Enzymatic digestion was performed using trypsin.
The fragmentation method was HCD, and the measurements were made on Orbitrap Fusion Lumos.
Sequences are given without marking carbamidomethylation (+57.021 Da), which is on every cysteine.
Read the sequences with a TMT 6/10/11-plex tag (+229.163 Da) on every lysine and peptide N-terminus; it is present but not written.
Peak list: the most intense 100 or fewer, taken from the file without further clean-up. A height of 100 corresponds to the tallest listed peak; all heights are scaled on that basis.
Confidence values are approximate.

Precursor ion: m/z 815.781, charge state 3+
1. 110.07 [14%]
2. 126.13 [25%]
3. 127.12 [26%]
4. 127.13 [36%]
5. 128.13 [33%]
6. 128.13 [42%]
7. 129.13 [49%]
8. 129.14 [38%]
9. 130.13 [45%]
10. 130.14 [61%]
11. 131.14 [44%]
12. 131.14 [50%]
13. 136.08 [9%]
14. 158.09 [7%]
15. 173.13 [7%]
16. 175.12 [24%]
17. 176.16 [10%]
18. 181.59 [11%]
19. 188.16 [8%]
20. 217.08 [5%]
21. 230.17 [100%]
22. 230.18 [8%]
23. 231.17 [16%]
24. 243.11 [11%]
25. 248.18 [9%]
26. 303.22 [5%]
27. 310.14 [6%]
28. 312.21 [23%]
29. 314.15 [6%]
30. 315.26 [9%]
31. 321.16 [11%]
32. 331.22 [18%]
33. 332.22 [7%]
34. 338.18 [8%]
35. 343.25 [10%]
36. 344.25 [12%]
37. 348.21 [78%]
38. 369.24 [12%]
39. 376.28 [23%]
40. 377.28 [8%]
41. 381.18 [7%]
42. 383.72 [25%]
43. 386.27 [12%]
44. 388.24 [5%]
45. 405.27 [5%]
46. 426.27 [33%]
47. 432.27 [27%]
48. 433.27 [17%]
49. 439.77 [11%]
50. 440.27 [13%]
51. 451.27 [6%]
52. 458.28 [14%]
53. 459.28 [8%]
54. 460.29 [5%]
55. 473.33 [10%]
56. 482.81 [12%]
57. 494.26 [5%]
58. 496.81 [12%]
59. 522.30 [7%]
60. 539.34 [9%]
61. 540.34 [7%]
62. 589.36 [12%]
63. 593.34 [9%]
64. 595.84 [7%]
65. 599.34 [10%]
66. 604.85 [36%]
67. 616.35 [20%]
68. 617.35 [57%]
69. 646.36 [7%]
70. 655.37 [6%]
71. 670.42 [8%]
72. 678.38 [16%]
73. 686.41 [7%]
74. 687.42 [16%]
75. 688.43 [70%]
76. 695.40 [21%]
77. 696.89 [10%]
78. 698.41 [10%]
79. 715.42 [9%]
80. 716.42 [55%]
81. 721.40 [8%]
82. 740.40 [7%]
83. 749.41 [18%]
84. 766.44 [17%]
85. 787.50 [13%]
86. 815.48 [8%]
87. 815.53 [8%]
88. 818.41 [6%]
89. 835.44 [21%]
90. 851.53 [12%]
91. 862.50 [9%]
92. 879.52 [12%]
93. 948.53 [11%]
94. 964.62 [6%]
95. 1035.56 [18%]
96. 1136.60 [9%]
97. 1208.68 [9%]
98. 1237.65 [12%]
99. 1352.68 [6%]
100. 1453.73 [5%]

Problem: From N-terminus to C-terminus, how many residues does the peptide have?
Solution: A total of 20 residues.

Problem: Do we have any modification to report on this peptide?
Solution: No modifications to list.

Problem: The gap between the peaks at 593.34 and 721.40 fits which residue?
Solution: Observed difference: 128.06. Matching residue: glutamine (Q). Residue mass: 128.06.

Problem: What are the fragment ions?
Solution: y(1) +R 175.12 | y(2) +Y 338.18 | y(3) +L 451.27 | y(4) +A 522.30 | y(5) +A 593.34 | y(6) +Q 721.40 | y(7) +N 835.44 | y(8) +L 948.53 | y(9) +S 1035.56 | y(10) +T 1136.60 | y(11) +T 1237.65 | y(12) +D 1352.68 | y(13) +T 1453.73 | b(1) +R 386.27 | b(4) +PPD 695.40 | b(4)++ 348.21 | b(5) +A 766.44 | b(5)++ 383.72 | b(6) +I 879.52 | b(6)++ 440.27 | b(7)++ +L 496.81 | b(9) +TD 1208.68 | b(9)++ 604.85 | b(10)++ +T 655.37 | b(12)++ +TS 749.41 | y(1)-NH3 158.09 | y(2)-NH3 321.16 | y(7)-NH3 818.41 | b(4)-NH3 678.38 | b(6)-NH3 862.50 | b(9)-H2O++ 595.84 | b(10)-H2O++ 646.36 | b(11)-H2O++ 696.89 | b(12)-H2O++ 740.40 | a(6) 851.53 | int. PPD 310.14 | int. NQA 314.15 | int. PPDA 381.18 | int. PPDAI 494.26 | imm. Y 136.08 | cleaved tag 230.17 | reporter 126.13 | reporter 127.12 | reporter 127.13 | reporter 128.13 | reporter 128.13 | reporter 129.13 | reporter 129.14 | reporter 130.13 | reporter 130.14 | reporter 131.14 | reporter 131.14 | cleaved tag iso1 231.17

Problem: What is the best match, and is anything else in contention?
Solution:
1. RPPDAILTDTTSLNQAALYR (secure)

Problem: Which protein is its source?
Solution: Peroxisomal multifunctional enzyme type 2 (A0A8D1VGU5), residues 488 to 507 (other genes whose proteins hold it: 16).